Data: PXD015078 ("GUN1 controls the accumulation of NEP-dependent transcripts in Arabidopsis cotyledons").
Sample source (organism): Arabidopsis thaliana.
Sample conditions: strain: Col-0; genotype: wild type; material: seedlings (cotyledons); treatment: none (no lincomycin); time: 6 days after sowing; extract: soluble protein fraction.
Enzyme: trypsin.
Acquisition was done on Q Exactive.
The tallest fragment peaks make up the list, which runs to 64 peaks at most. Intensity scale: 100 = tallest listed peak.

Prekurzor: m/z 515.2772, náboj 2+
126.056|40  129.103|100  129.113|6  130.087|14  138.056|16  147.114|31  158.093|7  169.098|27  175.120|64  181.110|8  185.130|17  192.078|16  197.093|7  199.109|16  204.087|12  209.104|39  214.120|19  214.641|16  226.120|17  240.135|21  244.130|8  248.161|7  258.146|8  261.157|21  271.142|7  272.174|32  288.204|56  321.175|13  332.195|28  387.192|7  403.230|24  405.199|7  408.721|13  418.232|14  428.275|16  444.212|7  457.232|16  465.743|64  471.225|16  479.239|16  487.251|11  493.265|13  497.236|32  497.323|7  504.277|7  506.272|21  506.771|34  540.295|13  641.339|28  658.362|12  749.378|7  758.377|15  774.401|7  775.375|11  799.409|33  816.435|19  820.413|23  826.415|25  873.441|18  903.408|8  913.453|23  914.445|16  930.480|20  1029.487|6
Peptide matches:
1. VNGTTERPR (prob. 0.99)
Chemical formula: C41H72N16O15 | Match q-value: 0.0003 | Neutral mass: 1028.540 Da | Order not shown by the fragments: T5-E6
Identified fragments: 175.120 [y1], 272.174 [y2], 428.275 [y3], 658.362 [y5], 816.435 [y7], 408.721 [y7++], 930.480 [y8], 465.743 [y8++], 214.120 [b2], 271.142 [b3], 758.377 [b7], 158.093 [y1-NH3], 540.295 [y4-NH3], 641.339 [y5-NH3], 321.175 [y5-NH3++], 799.409 [y7-NH3], 913.453 [y8-NH3], 457.232 [y8-NH3++], 197.093 [b2-NH3], 506.272 [precursor-H2O++], 506.771 [precursor-NH3++], 129.113 [immonium R]